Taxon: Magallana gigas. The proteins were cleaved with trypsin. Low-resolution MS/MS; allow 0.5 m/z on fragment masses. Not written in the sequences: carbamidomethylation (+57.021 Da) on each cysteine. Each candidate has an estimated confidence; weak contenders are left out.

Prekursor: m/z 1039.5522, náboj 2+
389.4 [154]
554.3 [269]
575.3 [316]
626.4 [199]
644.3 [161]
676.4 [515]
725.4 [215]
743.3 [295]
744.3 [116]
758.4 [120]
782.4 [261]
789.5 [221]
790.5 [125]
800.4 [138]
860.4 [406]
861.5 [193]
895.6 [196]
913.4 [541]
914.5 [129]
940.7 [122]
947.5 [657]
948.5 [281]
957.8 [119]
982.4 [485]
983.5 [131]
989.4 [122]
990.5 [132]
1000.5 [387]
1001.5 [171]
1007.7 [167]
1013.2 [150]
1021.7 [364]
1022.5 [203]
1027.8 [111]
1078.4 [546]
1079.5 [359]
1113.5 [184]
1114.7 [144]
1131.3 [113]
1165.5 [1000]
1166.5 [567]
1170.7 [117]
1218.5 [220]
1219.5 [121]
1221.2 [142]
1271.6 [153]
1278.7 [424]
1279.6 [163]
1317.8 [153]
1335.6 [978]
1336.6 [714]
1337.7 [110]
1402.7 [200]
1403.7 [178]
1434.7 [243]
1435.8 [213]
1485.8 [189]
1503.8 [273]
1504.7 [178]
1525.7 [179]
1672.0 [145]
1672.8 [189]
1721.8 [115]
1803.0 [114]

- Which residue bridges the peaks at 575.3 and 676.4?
  Gap 101.1: threonine (T), residue mass 101.0.

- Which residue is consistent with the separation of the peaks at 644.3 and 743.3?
  It works out to 99.0, which fits valine (V) (residue mass 99.1).

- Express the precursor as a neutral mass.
  2077.090 Da = 2 × (m/z − 1.00728).

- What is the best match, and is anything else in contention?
  SGSAVELVGLSMSALTWLEK
Certainty: 0.90

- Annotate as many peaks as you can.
    1165.5 y10
  1335.6 y12
  1336.6 y12 M+1
  947.5 y8
  1166.5 y10 M+1
  1078.4 y9
  913.4 b10
  676.4 y5
  1278.7 y11
  860.4 y7
  1000.5 b11
  1079.5 y9 M+1
  575.3 y4
  743.3 b8
  948.5 y8 M+1
  1503.8 b16
  782.4 b9-H2O
  1434.7 y13
  789.5 y6
  1218.5 b13
  725.4 b8-H2O
  1435.8 y13 M+1
  1402.7 b15
  626.4 b7-H2O
  861.5 y7 M+1
  1485.8 b16-H2O
  1113.5 b12-H2O
  1403.7 b15 M+1
  1504.7 b16 M+1
  1001.5 b11 M+1
  1279.6 y11 M+1
  644.3 b7
  1271.6 b14-H2O
  1114.7 b12-H2O M+1
  800.4 b9
  914.5 b10 M+1
  790.5 y6 M+1
  1219.5 b13 M+1
  744.3 b8 M+1
  1803.0 b18

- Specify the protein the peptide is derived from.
  Glycogen debranching enzyme (A0A8W8NU04), residues 1307 to 1326; it is shared, with other genes numbering 1.

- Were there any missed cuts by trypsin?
  None present.

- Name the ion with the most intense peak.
  At m/z 1165.5: y10, corresponding to the last 10 residues (SMSALTWLEK), charge 1+.